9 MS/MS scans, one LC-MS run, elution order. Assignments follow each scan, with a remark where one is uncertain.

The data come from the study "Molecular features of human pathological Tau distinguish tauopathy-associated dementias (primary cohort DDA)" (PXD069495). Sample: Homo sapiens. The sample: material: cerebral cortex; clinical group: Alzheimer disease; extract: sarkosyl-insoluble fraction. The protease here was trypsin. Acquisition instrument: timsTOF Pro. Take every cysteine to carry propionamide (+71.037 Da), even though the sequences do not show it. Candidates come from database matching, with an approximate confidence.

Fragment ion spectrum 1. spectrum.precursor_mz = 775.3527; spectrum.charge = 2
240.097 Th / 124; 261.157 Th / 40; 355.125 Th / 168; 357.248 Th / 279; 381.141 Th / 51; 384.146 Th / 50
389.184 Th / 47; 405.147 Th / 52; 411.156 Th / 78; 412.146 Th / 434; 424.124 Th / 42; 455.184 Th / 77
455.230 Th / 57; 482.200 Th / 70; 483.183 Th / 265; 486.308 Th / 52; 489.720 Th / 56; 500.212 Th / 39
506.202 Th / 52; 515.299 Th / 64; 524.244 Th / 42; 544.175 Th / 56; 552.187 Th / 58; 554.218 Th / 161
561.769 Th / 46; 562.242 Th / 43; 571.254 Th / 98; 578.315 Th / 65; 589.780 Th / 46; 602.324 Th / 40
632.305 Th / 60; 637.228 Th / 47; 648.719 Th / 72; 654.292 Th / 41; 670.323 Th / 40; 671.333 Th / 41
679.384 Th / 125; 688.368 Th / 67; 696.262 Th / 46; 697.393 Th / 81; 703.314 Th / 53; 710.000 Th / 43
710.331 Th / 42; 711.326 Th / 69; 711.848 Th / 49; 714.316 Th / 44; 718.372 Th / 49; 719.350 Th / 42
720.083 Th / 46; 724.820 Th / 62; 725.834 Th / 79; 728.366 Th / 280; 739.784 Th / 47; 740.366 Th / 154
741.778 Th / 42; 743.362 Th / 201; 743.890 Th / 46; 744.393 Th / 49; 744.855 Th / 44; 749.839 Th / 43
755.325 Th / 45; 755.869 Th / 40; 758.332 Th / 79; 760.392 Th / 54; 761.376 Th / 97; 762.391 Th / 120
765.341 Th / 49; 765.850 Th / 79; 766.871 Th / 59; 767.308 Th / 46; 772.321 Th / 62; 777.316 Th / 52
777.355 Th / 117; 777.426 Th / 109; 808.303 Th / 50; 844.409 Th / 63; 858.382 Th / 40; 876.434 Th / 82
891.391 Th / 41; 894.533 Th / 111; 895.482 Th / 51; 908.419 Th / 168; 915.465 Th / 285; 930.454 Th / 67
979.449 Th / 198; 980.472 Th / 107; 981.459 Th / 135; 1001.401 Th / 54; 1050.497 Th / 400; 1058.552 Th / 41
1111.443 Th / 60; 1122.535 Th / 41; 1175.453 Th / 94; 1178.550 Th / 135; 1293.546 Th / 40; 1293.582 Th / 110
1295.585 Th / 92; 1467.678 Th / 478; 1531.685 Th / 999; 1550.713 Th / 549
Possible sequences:
- QQDGAAAM[+15.9949]EM[+15.9949]QPLK	99%
Modified residues: oxidation on M8 and oxidation on M10 | Elemental formula: C62H104N18O24S2 | Calculated monoisotopic mass: 1548.6912 Da | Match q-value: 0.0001 | From protein: Plasma membrane calcium-transporting ATPase 2 (ATP2B2, Q01814) | Observed mass: 1548.691 Da | Residues whose order the peaks leave open: G4-A5, E9-Q11, P12-K14
Ion assignments:
b2-NH3	240.097
b3-NH3	355.125
y3	357.248
b4-H2O	411.156
b4-NH3	412.146
b5-H2O	482.200
b5-NH3	483.183
b5	500.212
b6-NH3	554.218
b6	571.254
y11^2	589.780
y13^2	711.326
y6-H2O	743.362
y6	761.376
y7-NH3	891.391
y7	908.419
y8-CH4SO	915.465
y8	979.449
b10-CH4SO	1001.401
y9	1050.497
b11-H2O	1175.453
y11	1178.550
y12	1293.582

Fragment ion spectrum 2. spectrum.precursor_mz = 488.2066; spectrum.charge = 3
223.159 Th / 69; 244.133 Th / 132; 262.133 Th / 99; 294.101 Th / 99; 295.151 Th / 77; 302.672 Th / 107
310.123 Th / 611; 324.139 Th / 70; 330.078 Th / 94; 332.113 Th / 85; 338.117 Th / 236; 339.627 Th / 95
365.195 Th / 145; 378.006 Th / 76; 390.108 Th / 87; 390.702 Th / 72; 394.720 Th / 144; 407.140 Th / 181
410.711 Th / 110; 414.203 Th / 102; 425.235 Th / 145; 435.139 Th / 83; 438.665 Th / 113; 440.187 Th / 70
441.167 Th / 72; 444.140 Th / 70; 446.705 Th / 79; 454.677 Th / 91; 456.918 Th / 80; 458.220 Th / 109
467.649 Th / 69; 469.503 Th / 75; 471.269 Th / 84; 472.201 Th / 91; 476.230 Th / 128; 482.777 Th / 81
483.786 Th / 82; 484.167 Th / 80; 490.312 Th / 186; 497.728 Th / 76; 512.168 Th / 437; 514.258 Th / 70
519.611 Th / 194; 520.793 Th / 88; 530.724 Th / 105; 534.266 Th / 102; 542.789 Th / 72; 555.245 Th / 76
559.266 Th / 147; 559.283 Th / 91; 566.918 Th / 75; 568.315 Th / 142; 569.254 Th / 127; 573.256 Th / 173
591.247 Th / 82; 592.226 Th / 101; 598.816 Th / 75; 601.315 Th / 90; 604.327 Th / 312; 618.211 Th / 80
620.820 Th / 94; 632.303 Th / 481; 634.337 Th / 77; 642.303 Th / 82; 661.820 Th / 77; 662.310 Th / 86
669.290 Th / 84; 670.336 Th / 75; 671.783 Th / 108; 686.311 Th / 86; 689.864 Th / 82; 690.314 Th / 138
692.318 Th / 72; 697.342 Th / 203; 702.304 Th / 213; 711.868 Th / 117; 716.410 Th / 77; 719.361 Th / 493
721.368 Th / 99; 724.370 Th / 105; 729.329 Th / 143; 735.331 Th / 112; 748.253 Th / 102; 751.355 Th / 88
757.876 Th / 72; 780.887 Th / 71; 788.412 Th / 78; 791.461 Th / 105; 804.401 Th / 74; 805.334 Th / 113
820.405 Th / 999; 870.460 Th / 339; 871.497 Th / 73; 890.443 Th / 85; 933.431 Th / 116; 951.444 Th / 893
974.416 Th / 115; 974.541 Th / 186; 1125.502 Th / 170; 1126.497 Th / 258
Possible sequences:
- CYCMTDDKVDK	99%
Modified residues: only the fixed ones | Elemental formula: C59H95N15O22S3 | Calculated monoisotopic mass: 1461.5938 Da | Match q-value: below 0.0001 | From protein: Ankyrin-1 (ANK1, P16157) | Observed mass: 1461.598 Da | Residues whose order the peaks leave open: C1-Y2, D7-K11
Ion assignments:
y2-H2O	244.133
y5^2	302.672
a2	310.123
internal TDD	332.113
b2	338.117
y7^2	410.711
y8^2	476.230
a3	484.167
b3	512.168
b9-H2O^2	592.226
y5	604.327
y6	719.361
y7	820.405
y8-H2O	933.431
y8	951.444
y9	1125.502

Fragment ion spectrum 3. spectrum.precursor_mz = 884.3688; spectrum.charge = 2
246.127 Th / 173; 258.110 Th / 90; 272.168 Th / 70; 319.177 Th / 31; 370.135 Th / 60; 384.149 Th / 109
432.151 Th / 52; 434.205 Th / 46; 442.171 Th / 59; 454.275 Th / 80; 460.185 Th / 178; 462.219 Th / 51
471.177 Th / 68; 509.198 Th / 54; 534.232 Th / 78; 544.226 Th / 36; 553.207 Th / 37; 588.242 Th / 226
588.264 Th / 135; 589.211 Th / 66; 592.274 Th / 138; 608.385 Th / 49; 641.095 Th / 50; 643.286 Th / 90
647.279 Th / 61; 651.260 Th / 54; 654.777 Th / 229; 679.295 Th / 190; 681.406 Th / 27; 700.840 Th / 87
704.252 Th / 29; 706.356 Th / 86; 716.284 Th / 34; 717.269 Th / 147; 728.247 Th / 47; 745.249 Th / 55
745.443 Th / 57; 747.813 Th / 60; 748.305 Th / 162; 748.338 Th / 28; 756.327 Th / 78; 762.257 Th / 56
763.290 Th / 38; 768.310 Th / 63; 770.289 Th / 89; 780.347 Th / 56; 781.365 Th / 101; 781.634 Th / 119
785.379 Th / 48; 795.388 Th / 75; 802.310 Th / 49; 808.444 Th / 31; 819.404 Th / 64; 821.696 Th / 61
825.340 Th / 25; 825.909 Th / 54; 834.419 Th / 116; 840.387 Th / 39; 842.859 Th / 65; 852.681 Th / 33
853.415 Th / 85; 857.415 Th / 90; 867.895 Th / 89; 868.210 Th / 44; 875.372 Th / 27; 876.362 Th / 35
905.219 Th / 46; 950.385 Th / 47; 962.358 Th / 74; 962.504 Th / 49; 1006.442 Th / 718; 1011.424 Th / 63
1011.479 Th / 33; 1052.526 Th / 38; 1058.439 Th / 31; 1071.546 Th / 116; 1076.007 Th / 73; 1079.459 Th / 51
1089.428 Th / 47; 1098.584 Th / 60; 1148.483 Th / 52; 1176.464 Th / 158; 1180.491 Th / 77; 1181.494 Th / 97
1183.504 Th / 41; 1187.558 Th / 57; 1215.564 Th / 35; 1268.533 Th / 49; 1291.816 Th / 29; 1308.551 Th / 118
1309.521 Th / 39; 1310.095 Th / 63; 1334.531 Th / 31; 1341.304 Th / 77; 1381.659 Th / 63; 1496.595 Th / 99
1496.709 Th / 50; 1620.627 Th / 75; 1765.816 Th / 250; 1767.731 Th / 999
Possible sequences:
- SWGEQCPETSGTDSGR	99%
Modified residues: only the fixed ones | Elemental formula: C70H106N22O30S | Calculated monoisotopic mass: 1766.7166 Da | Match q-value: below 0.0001 | From protein: Inositol-trisphosphate 3-kinase B (ITPKB, P27987) | Observed mass: 1766.723 Da | Residues whose order the peaks leave open: S1-W2, G3-E4, P7-E8, G11-T12, S14-R16
Ion assignments:
a2	246.127
y3	319.177
y4	434.205
b4-H2O	442.171
b4	460.185
b5	588.242
y6	592.274
y12^2	654.777
y7	679.295
b6-NH3	745.249
y14^2	747.813
y8	780.347
precursor-H2O^2	875.372
y10	1006.442
b9	1089.428
b10	1176.464
y11	1180.491
y11 M+1	1181.494
y12	1308.551
b12	1334.531
precursor	1767.731

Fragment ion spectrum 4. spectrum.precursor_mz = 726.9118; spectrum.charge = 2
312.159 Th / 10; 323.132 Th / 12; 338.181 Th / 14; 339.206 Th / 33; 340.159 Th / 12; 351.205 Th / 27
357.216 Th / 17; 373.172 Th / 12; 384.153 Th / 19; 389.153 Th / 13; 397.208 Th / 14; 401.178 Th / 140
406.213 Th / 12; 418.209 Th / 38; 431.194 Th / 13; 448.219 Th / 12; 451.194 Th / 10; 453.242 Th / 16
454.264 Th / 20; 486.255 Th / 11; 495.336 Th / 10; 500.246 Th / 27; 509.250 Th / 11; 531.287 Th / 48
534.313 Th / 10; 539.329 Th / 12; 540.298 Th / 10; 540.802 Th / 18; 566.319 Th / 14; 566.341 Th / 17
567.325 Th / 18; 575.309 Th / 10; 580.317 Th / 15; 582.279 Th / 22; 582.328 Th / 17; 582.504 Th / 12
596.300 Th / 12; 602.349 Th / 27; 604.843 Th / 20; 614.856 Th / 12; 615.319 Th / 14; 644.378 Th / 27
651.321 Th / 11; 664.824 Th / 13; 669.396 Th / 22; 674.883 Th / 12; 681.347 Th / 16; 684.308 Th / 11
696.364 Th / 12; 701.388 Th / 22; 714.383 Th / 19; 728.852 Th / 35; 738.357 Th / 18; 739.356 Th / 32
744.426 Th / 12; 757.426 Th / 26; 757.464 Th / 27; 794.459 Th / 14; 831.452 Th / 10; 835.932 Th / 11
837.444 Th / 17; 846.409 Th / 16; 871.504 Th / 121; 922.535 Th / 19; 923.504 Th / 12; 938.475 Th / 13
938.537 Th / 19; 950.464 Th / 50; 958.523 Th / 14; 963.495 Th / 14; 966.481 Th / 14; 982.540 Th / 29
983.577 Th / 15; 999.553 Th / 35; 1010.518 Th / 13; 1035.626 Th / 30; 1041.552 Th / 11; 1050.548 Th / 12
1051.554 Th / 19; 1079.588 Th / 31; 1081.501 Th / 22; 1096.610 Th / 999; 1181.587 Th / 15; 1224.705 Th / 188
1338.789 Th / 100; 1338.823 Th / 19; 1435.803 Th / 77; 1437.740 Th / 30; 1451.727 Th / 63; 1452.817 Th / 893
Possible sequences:
- DLKPQNLLINER	99%
Modified residues: none | Elemental formula: C63H109N19O20 | Calculated monoisotopic mass: 1451.8096 Da | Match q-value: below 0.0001 | Observed mass: 1451.809 Da | Residues whose order the peaks leave open: N10-R12
Ion assignments:
b3-H2O	339.206
internal PQN	340.159
b3	357.216
y3-NH3	401.178
y3	418.209
internal PQNL	453.242
b4	454.264
y4	531.287
y9-NH3^2	540.298
b10-H2O^2	566.319
b5	582.328
y5	644.378
y11^2	669.396
b6	696.364
y6	757.464
y7	871.504
b8	922.535
y8-NH3	982.540
y8	999.553
b9	1035.626
y9-NH3	1079.588
y9	1096.610
y10	1224.705
precursor	1452.817

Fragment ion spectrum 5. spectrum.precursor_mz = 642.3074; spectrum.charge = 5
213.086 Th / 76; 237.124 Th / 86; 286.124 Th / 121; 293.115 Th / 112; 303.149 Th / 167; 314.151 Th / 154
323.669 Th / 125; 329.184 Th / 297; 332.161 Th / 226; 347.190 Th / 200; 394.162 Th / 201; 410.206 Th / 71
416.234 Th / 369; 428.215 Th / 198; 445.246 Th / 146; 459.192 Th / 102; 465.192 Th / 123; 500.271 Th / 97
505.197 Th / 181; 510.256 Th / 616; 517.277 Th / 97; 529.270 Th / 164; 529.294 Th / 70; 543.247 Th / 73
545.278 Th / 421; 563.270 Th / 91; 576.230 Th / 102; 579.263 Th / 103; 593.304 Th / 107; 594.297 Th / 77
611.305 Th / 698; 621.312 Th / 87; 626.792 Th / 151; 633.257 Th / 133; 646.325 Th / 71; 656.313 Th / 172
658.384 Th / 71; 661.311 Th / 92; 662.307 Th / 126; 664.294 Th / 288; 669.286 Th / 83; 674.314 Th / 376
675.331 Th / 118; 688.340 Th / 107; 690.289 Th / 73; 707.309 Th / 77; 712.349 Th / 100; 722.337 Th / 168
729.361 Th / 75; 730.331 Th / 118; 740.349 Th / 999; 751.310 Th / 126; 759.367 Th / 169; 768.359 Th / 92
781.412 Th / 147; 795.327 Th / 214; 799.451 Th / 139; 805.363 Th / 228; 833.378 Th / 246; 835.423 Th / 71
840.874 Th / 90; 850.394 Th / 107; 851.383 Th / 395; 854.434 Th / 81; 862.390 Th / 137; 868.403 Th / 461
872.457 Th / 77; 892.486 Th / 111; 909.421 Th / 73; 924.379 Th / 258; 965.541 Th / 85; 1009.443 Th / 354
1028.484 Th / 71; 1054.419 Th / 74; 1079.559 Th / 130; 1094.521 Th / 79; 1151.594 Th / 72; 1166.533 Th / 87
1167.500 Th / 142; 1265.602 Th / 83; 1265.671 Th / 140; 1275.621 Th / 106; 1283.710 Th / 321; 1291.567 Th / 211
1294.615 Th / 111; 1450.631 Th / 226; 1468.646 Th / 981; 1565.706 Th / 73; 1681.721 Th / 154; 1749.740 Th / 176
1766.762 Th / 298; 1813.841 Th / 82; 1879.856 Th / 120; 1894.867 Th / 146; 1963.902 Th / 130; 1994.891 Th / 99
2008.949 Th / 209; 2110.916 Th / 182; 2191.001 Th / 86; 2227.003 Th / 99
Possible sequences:
- CKLEEMGFKDTDPDSKPFSLQETYEAK	99%
Modified residues: only the fixed ones | Elemental formula: C140H215N33O49S2 | Calculated monoisotopic mass: 3206.4788 Da | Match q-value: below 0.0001 | Observed mass: 3206.501 Da | Residues whose order the peaks leave open: C1-K2, K9-D10, T11-D12, S15-S19, E25-K27
Ion assignments:
internal DP	213.086
b2-NH3	286.124
internal YE	293.115
b2	303.149
internal PFS-H2O	314.151
y3-H2O	329.184
internal PFS	332.161
y3	347.190
internal ETY	394.162
b3	416.234
internal PDSK	428.215
internal PFSL	445.246
internal KLEE	500.271
y4	510.256
b4	545.278
y5-H2O	593.304
y5	611.305
b10^2	626.792
a5	646.325
b5-H2O	656.313
b5	674.314
y12-NH3^2	712.349
y6-H2O	722.337
y6	740.349
b6	805.363
b14^2	840.874
y7-H2O	850.394
y7-NH3	851.383
b7	862.390
y7	868.403
b8	1009.443
y11-H2O	1294.615
b12-H2O	1450.631
b12	1468.646
b13	1565.706
b15-H2O	1749.740
b19	2227.003

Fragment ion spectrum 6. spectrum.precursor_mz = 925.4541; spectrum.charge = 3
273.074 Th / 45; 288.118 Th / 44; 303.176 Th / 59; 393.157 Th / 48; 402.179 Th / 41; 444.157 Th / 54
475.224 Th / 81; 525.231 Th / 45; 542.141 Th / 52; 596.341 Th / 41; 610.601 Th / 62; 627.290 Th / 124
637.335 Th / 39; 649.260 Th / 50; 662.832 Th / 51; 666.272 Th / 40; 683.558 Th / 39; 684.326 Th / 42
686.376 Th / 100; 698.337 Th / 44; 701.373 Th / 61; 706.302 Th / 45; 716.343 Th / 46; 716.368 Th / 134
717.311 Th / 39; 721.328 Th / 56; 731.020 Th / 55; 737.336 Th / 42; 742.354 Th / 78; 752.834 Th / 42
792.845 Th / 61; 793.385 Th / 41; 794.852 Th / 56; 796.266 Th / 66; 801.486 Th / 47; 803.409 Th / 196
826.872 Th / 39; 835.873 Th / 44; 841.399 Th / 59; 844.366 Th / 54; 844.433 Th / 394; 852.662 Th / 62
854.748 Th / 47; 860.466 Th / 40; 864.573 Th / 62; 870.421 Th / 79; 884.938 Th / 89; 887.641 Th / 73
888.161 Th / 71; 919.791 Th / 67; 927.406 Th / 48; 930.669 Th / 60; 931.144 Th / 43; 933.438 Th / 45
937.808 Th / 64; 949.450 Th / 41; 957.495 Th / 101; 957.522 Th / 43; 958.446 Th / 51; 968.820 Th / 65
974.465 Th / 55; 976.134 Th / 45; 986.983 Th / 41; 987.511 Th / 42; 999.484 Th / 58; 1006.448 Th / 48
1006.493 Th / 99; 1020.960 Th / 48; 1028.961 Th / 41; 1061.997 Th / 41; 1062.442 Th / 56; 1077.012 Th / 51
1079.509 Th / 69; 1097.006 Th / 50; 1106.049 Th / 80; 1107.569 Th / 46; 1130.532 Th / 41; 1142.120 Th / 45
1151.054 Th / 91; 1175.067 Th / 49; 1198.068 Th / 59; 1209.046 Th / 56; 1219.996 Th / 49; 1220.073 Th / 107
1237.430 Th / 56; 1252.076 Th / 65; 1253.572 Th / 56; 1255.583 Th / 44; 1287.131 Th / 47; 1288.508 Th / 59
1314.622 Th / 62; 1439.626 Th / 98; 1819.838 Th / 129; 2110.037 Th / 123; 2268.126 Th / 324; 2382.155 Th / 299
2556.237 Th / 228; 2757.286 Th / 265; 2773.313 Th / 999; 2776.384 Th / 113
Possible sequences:
- FACNGTVIEHPEYGEVIQLQGDQR	99%
Modified residues: only the fixed ones | Elemental formula: C120H184N34O40S | Calculated monoisotopic mass: 2773.3130 Da | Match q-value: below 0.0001 | Observed mass: 2773.340 Da | Residues whose order the peaks leave open: F1-A2, V7-I8, H10-V16, L19-Q20, G21-D22, Q23-R24
Ion assignments:
y2	303.176
b3	393.157
y4	475.224
y6	716.368
y7	844.433
y15^2	884.938
y16^2	949.450
y8	957.522
b9	1006.448
b18-H2O^2	1020.960
y19^2	1106.049
y18	2110.037
y20	2268.126
y21	2382.155
y22	2556.237

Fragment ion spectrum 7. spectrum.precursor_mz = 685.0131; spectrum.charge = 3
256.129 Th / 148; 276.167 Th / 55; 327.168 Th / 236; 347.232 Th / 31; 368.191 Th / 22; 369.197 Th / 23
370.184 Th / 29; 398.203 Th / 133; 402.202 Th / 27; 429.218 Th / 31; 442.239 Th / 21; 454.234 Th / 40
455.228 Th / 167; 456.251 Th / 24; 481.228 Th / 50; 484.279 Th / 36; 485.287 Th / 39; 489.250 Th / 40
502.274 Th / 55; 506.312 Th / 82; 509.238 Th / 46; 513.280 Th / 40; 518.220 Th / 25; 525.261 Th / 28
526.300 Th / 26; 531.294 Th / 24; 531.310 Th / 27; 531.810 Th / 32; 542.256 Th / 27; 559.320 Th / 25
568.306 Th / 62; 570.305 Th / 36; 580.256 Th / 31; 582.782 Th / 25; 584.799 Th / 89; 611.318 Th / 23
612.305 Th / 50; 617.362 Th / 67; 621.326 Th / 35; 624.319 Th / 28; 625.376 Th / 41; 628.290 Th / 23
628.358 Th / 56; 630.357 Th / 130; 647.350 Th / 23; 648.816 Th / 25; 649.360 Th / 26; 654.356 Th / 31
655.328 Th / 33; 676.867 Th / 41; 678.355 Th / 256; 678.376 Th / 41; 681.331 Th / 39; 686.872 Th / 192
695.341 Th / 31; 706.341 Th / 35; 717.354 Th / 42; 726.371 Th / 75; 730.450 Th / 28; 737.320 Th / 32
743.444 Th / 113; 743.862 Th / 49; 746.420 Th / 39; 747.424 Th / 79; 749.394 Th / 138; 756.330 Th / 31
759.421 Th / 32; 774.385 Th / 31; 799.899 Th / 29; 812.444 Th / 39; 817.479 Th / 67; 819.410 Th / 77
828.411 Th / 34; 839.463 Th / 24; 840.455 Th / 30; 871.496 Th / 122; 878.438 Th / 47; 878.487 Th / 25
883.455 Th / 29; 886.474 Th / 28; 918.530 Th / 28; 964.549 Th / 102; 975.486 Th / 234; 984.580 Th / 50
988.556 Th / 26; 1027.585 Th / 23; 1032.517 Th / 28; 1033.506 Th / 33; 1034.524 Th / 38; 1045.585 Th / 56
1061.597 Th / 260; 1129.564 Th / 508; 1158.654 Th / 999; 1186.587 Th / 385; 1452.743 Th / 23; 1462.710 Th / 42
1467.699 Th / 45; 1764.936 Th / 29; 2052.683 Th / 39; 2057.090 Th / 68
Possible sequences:
- [+42.0106]-AAAAAGLGGGGAGPGPEAGDFLAR	99%
Modified residues: acetylation on the N-terminus | Elemental formula: C88H137N27O30 | Calculated monoisotopic mass: 2052.0025 Da | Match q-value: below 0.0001 | From protein: 40-kDa huntingtin-associated protein (F8A1, P23610) | Observed mass: 2052.017 Da | Residues whose order the peaks leave open: A1-A3, G8-A12, F21-R24
Ion assignments:
b3	256.129
b4	327.168
b5	398.203
b6	455.228
y4	506.312
internal PGPEAG	509.238
b7	568.306
y12-H2O^2	584.799
y5	621.326
y14-H2O^2	648.816
y6	678.355
y16-NH3^2	706.341
y7	749.394
y18^2	799.899
y19-H2O^2	819.410
y19^2	828.411
y8	878.438
y9	975.486
y10	1032.517
y11	1129.564
y12	1186.587
y17-H2O	1467.699

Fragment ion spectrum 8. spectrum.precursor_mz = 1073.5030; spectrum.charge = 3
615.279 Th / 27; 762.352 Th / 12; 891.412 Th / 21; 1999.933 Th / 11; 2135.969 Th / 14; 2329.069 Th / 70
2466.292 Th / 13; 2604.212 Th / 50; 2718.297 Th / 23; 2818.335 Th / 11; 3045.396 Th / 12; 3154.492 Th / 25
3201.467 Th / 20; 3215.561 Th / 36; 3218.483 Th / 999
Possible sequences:
- CPETLFQPSFIGM[+15.9949]ESAGIHETTYNSIMK	30%
- CPETLFQPSFIGMESAGIHETTYNSIM[+15.9949]K	30%
- another sequence or form	40%
The site of the modification is ambiguous.
Observed mass: 3217.487 Da
Ion assignments for the leading candidate:
b5	615.279
b6	762.352
y21	2329.069
y23	2604.212
y25	2818.335
precursor	3218.483

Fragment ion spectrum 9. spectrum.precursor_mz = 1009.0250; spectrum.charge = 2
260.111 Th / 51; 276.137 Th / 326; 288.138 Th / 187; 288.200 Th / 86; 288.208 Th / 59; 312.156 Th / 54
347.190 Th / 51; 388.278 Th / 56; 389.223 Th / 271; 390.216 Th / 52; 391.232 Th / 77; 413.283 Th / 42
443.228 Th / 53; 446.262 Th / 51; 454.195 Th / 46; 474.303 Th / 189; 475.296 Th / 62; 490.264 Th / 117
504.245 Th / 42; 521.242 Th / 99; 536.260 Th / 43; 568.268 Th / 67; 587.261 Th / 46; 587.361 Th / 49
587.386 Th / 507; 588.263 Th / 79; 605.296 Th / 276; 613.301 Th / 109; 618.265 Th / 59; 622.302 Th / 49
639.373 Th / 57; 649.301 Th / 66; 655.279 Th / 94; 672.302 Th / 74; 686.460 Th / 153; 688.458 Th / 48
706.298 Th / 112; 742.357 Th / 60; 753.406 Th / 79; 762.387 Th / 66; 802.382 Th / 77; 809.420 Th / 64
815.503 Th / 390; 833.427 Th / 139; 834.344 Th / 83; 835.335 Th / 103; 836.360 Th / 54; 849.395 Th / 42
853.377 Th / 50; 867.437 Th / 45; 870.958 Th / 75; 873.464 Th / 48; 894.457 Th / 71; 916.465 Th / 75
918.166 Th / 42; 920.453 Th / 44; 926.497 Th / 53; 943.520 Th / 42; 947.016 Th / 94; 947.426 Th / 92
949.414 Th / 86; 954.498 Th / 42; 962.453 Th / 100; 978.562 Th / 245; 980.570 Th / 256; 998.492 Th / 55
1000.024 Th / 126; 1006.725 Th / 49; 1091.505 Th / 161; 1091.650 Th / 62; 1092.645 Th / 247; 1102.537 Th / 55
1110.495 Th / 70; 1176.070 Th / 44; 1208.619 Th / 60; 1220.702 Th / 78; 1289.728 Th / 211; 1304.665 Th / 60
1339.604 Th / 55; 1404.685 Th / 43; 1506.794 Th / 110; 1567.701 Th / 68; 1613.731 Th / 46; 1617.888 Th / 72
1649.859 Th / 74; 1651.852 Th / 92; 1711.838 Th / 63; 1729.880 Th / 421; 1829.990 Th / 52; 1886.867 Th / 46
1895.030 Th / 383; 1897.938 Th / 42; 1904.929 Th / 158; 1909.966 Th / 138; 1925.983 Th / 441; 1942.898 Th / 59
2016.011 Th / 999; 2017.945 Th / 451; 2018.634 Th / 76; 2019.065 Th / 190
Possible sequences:
- ICPVETLVEEAIQCAEK	90%
Modified residues: only the fixed ones | Elemental formula: C86H145N21O30S2 | Calculated monoisotopic mass: 2015.9908 Da | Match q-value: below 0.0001 | From protein: Enoyl-CoA hydratase, mitochondrial (ECHS1, P30084) | Observed mass: 2016.035 Da | Residues whose order the peaks leave open: I1-C2, P3-E5, T6-V8, A15-K17
Ion assignments:
b2	288.138
y3	347.190
y4	521.242
b5	613.301
y5	649.301
y6	762.387
b7-H2O	809.420
y7	833.427
b8	926.497
y8	962.453
y9	1091.505
y12	1404.685
y15-H2O	1711.838
y15	1729.880
y16-NH3	1886.867